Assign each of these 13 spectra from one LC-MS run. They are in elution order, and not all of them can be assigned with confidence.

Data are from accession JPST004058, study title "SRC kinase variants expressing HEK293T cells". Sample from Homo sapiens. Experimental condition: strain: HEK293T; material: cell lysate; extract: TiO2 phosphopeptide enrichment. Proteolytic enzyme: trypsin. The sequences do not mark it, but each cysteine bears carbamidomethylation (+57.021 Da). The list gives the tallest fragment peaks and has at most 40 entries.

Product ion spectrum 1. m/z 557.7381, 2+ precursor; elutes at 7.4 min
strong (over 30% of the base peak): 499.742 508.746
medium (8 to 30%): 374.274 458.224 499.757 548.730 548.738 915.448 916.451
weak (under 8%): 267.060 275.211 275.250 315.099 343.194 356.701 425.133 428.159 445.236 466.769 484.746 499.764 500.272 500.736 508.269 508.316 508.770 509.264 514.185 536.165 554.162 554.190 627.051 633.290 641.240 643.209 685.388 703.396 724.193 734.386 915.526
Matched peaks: y2 +KK (275.211), y3 +V (374.274), y6 +EEA (703.396), y6-H2O (685.388), y6-H2O²⁺ (343.194), b6-H3PO4 (643.209), precursor-H3PO4²⁺ (508.746), precursor-H2O²⁺ (548.730)
Peptide: ES(+79.97)DEEAVKK (prob. 0.40)

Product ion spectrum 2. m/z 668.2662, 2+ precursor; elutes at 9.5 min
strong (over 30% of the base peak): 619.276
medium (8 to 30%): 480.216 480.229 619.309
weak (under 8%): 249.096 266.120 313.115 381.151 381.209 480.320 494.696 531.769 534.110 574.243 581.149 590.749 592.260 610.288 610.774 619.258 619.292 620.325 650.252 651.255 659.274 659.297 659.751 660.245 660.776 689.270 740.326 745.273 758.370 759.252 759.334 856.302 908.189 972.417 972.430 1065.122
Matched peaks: y6 (759.252), y7 +P (856.302), b2 +HQ (266.120), b3 +D (381.151), b4 +V (480.216), y5-H3PO4 (574.243), y9-H3PO4 (972.430), b2-NH3 (249.096), precursor-H3PO4²⁺ (619.276), precursor-NH3²⁺ (659.751)
Peptide: HQDVPSQDDS(+79.97)K (prob. 0.55); or HQDVPS(+79.97)QDDSK (prob. 0.45)
The peaks do not settle the modification site.
Protein match: L-aminoadipate-semialdehyde dehydrogenase-phosphopantetheinyl transferase (AASDHPPT, Q9NRN7)
Residues: 253-263

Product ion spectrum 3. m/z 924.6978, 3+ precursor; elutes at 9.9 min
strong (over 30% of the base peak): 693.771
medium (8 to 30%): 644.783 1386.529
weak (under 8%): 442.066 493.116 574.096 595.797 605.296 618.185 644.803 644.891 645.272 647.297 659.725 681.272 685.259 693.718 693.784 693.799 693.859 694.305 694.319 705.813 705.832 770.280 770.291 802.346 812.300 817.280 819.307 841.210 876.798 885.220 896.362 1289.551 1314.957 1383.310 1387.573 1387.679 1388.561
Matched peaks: none made
Peptide: no peptide assigned

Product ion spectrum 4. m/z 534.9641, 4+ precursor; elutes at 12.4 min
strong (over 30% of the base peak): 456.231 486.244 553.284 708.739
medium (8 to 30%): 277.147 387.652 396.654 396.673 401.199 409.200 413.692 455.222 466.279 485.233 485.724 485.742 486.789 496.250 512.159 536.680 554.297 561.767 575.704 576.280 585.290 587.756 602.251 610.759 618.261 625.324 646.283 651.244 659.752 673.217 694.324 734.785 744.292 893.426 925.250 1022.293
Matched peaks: y4 (456.231), y5 +P (553.284), y5²⁺ (277.147), b11²⁺ (673.217), b12²⁺ +A (708.739), b8-H3PO4 (925.250), b9-H3PO4 (1022.293), b10-H3PO4²⁺ (575.704), b12-H3PO4²⁺ (659.752)
Peptide: HAS(+79.97)SS(+79.97)PES(+79.97)PKPAPAPGSHR (prob. 0.35); or HASS(+79.97)S(+79.97)PES(+79.97)PKPAPAPGSHR (prob. 0.30); or HAS(+79.97)S(+79.97)S(+79.97)PESPKPAPAPGSHR (prob. 0.05); or HAS(+79.97)S(+79.97)SPES(+79.97)PKPAPAPGSHR (prob. 0.05)
The peaks do not settle the modification site.

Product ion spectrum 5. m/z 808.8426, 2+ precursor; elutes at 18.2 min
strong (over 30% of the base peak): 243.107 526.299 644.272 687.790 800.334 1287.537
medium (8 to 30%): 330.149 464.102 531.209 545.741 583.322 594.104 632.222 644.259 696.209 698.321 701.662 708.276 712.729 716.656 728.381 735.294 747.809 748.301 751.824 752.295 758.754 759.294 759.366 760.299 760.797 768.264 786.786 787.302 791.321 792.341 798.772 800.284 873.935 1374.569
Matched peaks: y5 (526.299), y6 +G (583.322), y11 (1287.537), y11²⁺ (644.272), y12 +S (1374.569), y12²⁺ (687.790), y13²⁺ +Q (751.824), b2 +NQ (243.107), precursor-NH3²⁺ (800.334)
Peptide: NQSPY(+79.97)SNYGPPQGK (prob. 0.60); or NQSPYS(+79.97)NYGPPQGK (prob. 0.15); or NQSPYSNY(+79.97)GPPQGK (prob. 0.05)
The peaks do not settle the modification site.

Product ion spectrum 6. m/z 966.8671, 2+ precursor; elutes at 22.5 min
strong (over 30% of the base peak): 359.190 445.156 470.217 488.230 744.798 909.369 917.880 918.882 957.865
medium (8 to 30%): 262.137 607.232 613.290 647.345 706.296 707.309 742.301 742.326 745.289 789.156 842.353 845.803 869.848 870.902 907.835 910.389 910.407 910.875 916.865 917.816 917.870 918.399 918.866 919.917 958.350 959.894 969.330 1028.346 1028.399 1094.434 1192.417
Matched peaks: y2 +KD (262.137), y3 +P (359.190), y4 +E (488.230), y8 (1028.346), y12²⁺ (744.798), b4 (445.156), b7 +PTV (742.326), y4-H2O (470.217), precursor-H3PO4²⁺ (917.880), precursor-H2O²⁺ (957.865), precursor-NH3²⁺ (958.350)
Peptide: EGEEPTVYS(+79.97)DEEEPKD (prob. 0.65)

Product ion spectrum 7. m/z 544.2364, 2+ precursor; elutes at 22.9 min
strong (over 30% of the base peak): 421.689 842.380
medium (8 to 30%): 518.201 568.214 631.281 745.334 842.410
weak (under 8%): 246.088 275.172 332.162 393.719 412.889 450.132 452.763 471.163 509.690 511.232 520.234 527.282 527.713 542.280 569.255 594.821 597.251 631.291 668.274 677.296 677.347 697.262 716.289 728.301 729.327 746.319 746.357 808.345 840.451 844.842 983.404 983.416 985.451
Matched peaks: y2 +QK (275.172), y3 +Y(+79.97) (518.201), y4 +L (631.281), y5 +N (745.334), y6 +P (842.380), y6²⁺ (421.689), b2 +NM (246.088), y5-NH3 (728.301), internal NLY(+79.97) (471.163), internal PNLY(+79.97) (568.214)
Peptide: NMPNLY(+79.97)QK (prob. 0.99)
Formula: C44H71N12O16PS
Explained intensity: 61%
Protein match: Stress-induced-phosphoprotein 1 (STIP1, P31948)
Residues: 129-136
Order not shown by the fragments: N1-M2, Q7-K8

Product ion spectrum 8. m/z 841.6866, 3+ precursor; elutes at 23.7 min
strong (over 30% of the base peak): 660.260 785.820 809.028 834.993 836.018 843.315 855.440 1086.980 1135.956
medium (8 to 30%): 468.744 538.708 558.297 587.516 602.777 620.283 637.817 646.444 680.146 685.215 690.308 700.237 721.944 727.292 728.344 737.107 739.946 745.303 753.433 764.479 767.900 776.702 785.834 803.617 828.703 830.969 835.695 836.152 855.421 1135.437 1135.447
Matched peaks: y5 (558.297), y11²⁺ (602.777), y20²⁺ (1135.447), b11²⁺ (660.260), b7-H3PO4 (745.303), b14-H3PO4²⁺ (785.820), precursor-H3PO4³⁺ (809.028), precursor-NH3³⁺ (836.018), y20²⁺ isotope (1135.956)
Peptide: RPAS(+79.97)PSS(+79.97)PEHLPAT(+79.97)PAESPAQR (prob. 0.25); or RPASPS(+79.97)S(+79.97)PEHLPAT(+79.97)PAESPAQR (prob. 0.10); or RPAS(+79.97)PS(+79.97)SPEHLPAT(+79.97)PAESPAQR (prob. 0.10)
The peaks do not settle the modification site.

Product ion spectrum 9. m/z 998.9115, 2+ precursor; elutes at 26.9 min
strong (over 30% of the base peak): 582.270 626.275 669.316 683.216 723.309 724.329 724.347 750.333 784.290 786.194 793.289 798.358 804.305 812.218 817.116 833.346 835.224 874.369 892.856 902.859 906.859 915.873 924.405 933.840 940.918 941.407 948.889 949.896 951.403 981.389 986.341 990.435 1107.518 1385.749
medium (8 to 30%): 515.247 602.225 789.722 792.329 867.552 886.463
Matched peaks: y6 (723.309), b6 (582.270), b8 +AA (724.329), b12 (1107.518), b16²⁺ (792.329), b18-NH3²⁺ (915.873)
Peptide: QSHAASAAPQASS(+79.97)PPDYTM (prob. 0.65)

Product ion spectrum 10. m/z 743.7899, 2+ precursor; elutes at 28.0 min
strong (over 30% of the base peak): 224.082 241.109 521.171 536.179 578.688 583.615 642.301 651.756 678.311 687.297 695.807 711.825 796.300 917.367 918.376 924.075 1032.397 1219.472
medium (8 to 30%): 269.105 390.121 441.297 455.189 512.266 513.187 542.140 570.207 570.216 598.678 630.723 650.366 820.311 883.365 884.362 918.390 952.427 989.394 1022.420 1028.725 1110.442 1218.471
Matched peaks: y6 (820.311), y7 +P (917.367), y8 +D (1032.397), y9 +W (1218.471), b2 +MH (269.105), b3 +W (455.189), b4 +D (570.216), b6 +PE (796.300), a2 (241.109)
Peptide: MHWDPEY(+79.97)SDVK (prob. 0.98)
Formula: C63H88N15O23PS
Explained intensity: 21%
Order not shown by the fragments: M1-H2, Y7-K11

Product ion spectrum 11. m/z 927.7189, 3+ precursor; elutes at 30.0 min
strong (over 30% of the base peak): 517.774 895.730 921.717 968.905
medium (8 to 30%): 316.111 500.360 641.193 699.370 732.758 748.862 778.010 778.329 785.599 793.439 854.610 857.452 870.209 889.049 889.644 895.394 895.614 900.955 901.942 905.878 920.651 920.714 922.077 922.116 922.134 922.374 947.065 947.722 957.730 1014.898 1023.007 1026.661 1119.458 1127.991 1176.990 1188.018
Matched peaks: y9²⁺ (517.774), y17²⁺ (968.905), y20²⁺ +DSV (1119.458), y21²⁺ +D (1176.990), b3 +EDA (316.111), b19²⁺ (1014.898), y21-H3PO4²⁺ (1127.991), precursor-H2O³⁺ (921.717)
Peptide: EDALDDSVSSSS(+79.97)VHAS(+79.97)PLASS(+79.97)PVRK (prob. 0.10); or EDALDDSVS(+79.97)SSSVHAS(+79.97)PLASS(+79.97)PVRK (prob. 0.05); or EDALDDSVSS(+79.97)SSVHAS(+79.97)PLASS(+79.97)PVRK (prob. 0.05); or EDALDDSVSSS(+79.97)SVHAS(+79.97)PLASS(+79.97)PVRK (prob. 0.05)
The peaks do not settle the modification site.

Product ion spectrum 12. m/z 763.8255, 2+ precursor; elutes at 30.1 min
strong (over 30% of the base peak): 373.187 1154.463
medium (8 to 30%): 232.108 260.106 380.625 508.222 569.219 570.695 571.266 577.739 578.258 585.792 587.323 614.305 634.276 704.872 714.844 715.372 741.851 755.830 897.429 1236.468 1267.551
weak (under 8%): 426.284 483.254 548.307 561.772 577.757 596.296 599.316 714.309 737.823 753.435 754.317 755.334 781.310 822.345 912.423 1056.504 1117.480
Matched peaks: y10 (1154.463), y10²⁺ (577.739), y11 +L (1267.551), y11²⁺ (634.276), b2 +CV (260.106), b3 +L (373.187), y7-H2O (781.310), y10-H3PO4 (1056.504), y10-NH3²⁺ (569.219), a2 (232.108), precursor-H3PO4²⁺ (714.844)
Peptide: CVLPEEDS(+79.97)GELAK (prob. 0.30)

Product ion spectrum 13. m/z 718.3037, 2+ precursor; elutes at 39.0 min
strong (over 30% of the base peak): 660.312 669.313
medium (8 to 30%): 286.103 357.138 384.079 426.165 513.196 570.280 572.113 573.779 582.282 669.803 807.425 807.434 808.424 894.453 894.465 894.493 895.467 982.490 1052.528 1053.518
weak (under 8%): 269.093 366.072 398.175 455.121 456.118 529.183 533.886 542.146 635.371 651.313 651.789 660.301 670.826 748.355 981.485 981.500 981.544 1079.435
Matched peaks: y5 (635.371), y7 +GD (807.425), y8 +S (894.453), y9 +S (981.485), y10 +A (1052.528), b3 +S(+79.97)SE (384.079), b4 +A (455.121), b5 +S (542.146), y11-H2O²⁺ (582.282), b3-H3PO4 (286.103), b3-H2O (366.072), b4-H3PO4 (357.138), precursor-H3PO4²⁺ (669.313)
Peptide: S(+79.97)SEASSGDFLDLK (prob. 0.65); or SS(+79.97)EASSGDFLDLK (prob. 0.25)
The peaks do not settle the modification site.
Protein match: Jupiter microtubule associated homolog 1 (JPT1, Q9UK76)
Residues: 87-99